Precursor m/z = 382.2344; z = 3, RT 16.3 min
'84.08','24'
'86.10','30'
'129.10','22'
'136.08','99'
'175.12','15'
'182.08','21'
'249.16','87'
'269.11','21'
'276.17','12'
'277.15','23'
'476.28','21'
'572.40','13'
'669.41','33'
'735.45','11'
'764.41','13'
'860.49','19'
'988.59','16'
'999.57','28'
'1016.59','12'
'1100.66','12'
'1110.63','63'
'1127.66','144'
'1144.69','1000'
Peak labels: 175.12 [y1] | 276.17 [y2] | 476.28 [y4] | 860.49 [y7] | 1016.59 [y8] | 669.41 [b5] | 999.57 [y8-NH3] | 1144.69 [precursor] | 84.08 [imm. K-NH3] | 86.10 [imm. L/I]
Call: KRLRDSITR 90%
Monoisotopic mass: 1143.6836 Da
Explained intensity: 69%
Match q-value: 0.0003
Source protein: Phosphoinositide 3-kinase adapter protein 1 (PIK3AP1, Q6ZUJ8)
Residues: 651-659
Protein's organism: Homo sapiens
Observed mass: 1143.681 Da

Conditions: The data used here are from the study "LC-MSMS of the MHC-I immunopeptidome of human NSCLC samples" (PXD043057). Species: Homo sapiens. Undigested sample; no protease applied. Mass spectrometer: orbitrap.